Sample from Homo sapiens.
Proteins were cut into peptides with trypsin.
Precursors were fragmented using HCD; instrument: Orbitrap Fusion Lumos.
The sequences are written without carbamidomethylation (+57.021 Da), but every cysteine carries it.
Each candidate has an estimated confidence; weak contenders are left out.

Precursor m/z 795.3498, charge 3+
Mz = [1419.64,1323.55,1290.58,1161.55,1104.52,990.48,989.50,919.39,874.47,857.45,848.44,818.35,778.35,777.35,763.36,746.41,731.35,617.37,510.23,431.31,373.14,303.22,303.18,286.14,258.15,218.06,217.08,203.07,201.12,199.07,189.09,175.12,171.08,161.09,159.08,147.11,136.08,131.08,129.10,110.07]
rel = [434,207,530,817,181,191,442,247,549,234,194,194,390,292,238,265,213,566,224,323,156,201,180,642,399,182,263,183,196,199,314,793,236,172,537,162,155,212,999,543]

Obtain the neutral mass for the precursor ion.
With 1.00728 as the proton mass, (m/z − 1.00728) × 3 = 2383.028 Da.

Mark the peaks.
175.12 y1, 303.22 y2, 431.31 y3, 617.37 y5, 746.41 y6, 874.47 y7, 989.50 y8, 1104.52 y9, 1161.55 y10, 1290.58 y11, 1419.64 y12, 818.35 y14^2+, 919.39 y16^2+, 159.08 b2, 258.15 b3, 857.45 y7-NH3, 131.08 a2, 161.09 TS-CO internal, 171.08 TS-H2O internal, 189.09 TS internal, 199.07 SE-H2O internal, 201.12 VT internal, 203.07 SD internal, 217.08 SE internal, 373.14 DQE internal

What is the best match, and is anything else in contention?
TGVTSTSDSEEEGDDQEGEKKR - near certain, 99%

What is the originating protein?
PC4 and SFRS1-interacting protein (PSIP1, O75475), residues 267 to 288.